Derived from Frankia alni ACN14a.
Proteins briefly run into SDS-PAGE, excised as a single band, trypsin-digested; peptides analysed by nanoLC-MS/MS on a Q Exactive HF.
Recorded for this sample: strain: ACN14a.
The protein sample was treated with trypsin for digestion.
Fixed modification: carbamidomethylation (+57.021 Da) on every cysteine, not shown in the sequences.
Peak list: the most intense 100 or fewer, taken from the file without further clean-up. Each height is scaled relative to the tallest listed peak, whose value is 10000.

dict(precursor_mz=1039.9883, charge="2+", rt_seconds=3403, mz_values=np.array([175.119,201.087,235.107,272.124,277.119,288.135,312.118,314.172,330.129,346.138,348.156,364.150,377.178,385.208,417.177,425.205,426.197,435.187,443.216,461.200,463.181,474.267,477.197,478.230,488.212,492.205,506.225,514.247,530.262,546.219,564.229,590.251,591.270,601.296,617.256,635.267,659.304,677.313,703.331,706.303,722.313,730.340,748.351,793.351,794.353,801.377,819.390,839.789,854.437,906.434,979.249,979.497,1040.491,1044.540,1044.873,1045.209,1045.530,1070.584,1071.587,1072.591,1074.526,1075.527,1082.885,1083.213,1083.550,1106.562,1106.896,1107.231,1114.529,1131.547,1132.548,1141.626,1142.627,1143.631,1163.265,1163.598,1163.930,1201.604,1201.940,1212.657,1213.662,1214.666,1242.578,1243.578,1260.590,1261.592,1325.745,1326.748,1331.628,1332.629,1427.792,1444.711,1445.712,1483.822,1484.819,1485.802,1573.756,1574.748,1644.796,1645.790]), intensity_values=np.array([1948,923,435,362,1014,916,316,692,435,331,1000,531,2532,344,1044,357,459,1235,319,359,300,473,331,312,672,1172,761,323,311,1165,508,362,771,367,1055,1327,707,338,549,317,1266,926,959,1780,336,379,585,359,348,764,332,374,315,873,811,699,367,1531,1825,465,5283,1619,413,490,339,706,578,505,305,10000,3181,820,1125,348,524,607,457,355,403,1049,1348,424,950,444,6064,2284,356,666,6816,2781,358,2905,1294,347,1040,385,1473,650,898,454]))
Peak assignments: 175.12 y1; 201.09 internal EA; 235.11 internal SF; 277.12 internal FE; 288.14 b3-H2O; 312.12 internal EAE-H2O; 314.17 internal AEL; 330.13 internal EAE; 346.14 internal SFE-H2O; 348.16 internal FEA; 364.15 internal SFE; 377.18 y3; 385.21 internal AELA; 417.18 b4-H2O; 435.19 b4; 443.22 internal EAEL; 477.20 internal FEAE; 478.23 a5; 488.21 b5-H2O; 492.21 y4; 506.23 b5; 591.27 y5; 617.26 b6-H2O; 635.27 b6; 722.31 y6; 730.34 b7-H2O; 748.35 b7; 793.35 y7; 794.35 y7+i; 801.38 b8-H2O; 819.39 b8; 906.43 y8; 1074.53 y10; 1075.53 y10+i; 1114.53 y11-NH3; 1131.55 y11; 1132.55 y11+i; 1242.58 y12-H2O; 1243.58 y12-H2O+i; 1260.59 y12; 1261.59 y12+i; 1331.63 y13; 1332.63 y13+i; 1444.71 y14; 1445.71 y14+i; 1573.76 y15; 1574.75 y15+i; 1644.80 y16; 1645.79 y16+i
Shortlist:
1. ASFEAELAEGPALAMVDSDR [secure]
Modified residues: none
Theoretical neutral mass: 2077.9626 Da
Precursor mass error: -0.3 ppm
Cleavages seen: 14 of 19
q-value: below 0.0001
From protein: Isocitrate dehydrogenase [NADP] (icd, Q0RKL6)
Protein positions: 315-334
Taxon: Frankia alni
Precursor neutral mass: 2077.962 Da
Likely co-fragmented peptide: YDTTLGTLAAPVSVVDEGIR (2+), giving 474.27 y4; 1070.58 y10; 1141.63 y11; 1212.66 y12; 1325.75 y13; 1483.82 y15